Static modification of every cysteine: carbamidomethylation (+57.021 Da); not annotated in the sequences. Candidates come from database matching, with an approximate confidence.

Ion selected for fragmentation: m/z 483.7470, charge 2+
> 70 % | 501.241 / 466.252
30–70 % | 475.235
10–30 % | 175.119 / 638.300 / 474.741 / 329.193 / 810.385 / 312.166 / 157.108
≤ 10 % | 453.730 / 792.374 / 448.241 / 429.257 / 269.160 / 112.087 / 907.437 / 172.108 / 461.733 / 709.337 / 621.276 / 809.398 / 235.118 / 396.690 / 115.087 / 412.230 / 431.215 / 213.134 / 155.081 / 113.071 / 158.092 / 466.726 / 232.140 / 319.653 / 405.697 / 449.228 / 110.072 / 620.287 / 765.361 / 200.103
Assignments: 110.072 is H immonium | 112.087 is R-NH3 immonium | 155.081 is int. PG | 157.108 is y1-H2O | 158.092 is y1-NH3 | 175.119 is y1 | 232.140 is y2 | 235.118 is int. HP | 312.166 is b3-NH3 | 319.653 is b6 2+ | 329.193 is b3 | 396.690 is b8 2+ | 405.697 is y8 2+ | 448.241 is y4-H2O | 449.228 is y4-NH3 | 466.252 is y4 | 474.741 is parent-H2O 2+ | 475.235 is parent-NH3 2+ | 501.241 is b5 | 620.287 is b6-H2O | 621.276 is b6-NH3 | 638.300 is b6 | 709.337 is y7 | 792.374 is b8 | 810.385 is y8
Candidates:
1. RTAGDHPGR | 99%
Modifications: none; Elemental formula: C38H63N17O13; Monoisotopic mass: 965.4791 Da; Precursor error: +0.3 ppm; Intensity explained: 86%; Bonds covered: 7 of 8; Protein match: Glutamine--fructose-6-phosphate aminotransferase [isomerizing] 1 (GFPT1, Q06210); Residues: 314-322; Taxon: Homo sapiens; Neutral mass: 965.479 Da; Residues whose order the peaks leave open: G4-D5

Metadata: Species of origin: Homo sapiens. Recorded for this sample: material: cell line; strain: SNU119. The digest was prepared with trypsin. The fragmentation method was HCD.